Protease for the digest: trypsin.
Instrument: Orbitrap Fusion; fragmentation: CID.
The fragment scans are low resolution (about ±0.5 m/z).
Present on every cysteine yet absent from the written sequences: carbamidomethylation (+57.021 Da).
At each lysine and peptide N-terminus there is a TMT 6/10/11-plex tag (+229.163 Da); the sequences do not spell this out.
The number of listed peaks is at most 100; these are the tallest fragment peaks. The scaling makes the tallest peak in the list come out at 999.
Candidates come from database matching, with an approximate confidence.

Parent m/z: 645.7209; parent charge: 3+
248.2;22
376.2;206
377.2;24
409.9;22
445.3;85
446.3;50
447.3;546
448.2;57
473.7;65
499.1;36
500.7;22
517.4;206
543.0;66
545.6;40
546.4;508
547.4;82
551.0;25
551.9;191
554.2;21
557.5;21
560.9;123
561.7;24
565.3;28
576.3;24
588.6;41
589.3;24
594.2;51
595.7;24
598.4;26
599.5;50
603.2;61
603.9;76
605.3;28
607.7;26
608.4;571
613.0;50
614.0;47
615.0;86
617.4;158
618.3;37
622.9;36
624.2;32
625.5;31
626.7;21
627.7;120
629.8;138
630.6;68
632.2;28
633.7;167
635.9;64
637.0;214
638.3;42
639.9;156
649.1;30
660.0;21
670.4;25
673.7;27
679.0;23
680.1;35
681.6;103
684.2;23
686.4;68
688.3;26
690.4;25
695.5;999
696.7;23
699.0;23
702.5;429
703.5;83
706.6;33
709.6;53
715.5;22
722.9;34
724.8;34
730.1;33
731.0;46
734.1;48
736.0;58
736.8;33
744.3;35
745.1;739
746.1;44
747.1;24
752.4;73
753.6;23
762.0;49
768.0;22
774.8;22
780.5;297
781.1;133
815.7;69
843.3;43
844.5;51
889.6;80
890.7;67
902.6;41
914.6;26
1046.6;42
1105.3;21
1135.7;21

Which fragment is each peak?
m/z 376.2: y1
m/z 447.3: y2
m/z 546.4: y3
m/z 702.5: y5
m/z 902.6: y7
m/z 1046.6: y9
m/z 752.4: b4
m/z 889.6: b5
m/z 445.3: b5++
m/z 517.4: b7++
m/z 560.9: b8++
m/z 617.4: b9++
m/z 695.5: b11++
m/z 745.1: b12++
m/z 780.5: b13++
m/z 551.9: b8-H2O++
m/z 608.4: b9-H2O++
m/z 637.0: b10-H2O++
m/z 639.9: p-H2O+++
m/z 377.2: y1 iso1
m/z 448.2: y2 iso1
m/z 547.4: y3 iso1
m/z 703.5: y5 iso1

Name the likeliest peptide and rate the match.
- VFIYHGSSLGVVAK	0.99

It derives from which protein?
Integrin alpha-7 (ITGA7, Q13683), residues 455 to 468.

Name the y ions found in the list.
y1, y2, y3, y5, y7 and y9.

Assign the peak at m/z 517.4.
Assignment for m/z 517.4: b7++, i.e. the first 7 residues (VFIYHGS), charge 2+.

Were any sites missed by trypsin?
None were missed.